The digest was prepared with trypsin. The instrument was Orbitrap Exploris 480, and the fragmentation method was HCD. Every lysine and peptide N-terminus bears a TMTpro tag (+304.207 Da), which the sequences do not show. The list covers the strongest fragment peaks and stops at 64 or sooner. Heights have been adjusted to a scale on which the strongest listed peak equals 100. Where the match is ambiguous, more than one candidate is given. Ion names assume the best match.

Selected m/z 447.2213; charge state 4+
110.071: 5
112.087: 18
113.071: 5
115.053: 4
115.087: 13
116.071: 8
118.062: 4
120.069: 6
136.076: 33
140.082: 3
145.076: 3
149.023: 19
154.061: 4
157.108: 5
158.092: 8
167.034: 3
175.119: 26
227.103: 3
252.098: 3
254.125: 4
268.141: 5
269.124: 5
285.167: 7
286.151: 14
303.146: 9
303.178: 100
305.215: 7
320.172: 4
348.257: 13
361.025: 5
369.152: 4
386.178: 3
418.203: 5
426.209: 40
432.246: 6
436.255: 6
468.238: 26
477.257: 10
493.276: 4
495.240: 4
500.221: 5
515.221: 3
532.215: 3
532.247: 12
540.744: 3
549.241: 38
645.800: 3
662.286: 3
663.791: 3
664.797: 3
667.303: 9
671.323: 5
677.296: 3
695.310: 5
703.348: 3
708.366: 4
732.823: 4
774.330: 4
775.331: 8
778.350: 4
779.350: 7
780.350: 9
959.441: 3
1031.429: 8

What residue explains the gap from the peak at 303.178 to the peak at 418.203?
Gap 115.025: aspartate (D), residue mass 115.027.

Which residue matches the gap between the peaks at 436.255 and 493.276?
The gap amounts to 57.021; the matching residue is glycine (G) at residue mass 57.021.

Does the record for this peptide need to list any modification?
No modifications to list.

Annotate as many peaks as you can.
175.119 y1 | 303.178 y2 | 418.203 y3 | 532.247 y4 | 426.209 y6 2+ | 540.744 y8 2+ | 436.255 b1 | 493.276 b2 | 468.238 b6 2+ | 495.240 b10 3+ | 157.108 y1-H2O | 158.092 y1-NH3 | 285.167 y2-H2O | 286.151 y2-NH3 | 515.221 y4-NH3 | 671.323 y5-NH3 | 667.303 y11-NH3 2+ | 320.172 YR internal | 386.178 RND internal | 549.241 RNDY internal | 112.087 immonium R-NH3 | 136.076 immonium Y | 305.215 tag ion

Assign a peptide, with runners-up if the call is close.
MGGRNDYRNDQR
Estimated probability: 99%
Alternative assignments: none found

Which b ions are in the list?
b1, b2, b6 and b10.

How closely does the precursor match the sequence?
Theory gives m/z 447.2238; the error is then -5.6 ppm.

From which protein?
TATA-binding protein-associated factor 2N (TAF15, Q92804), residues 577 to 588.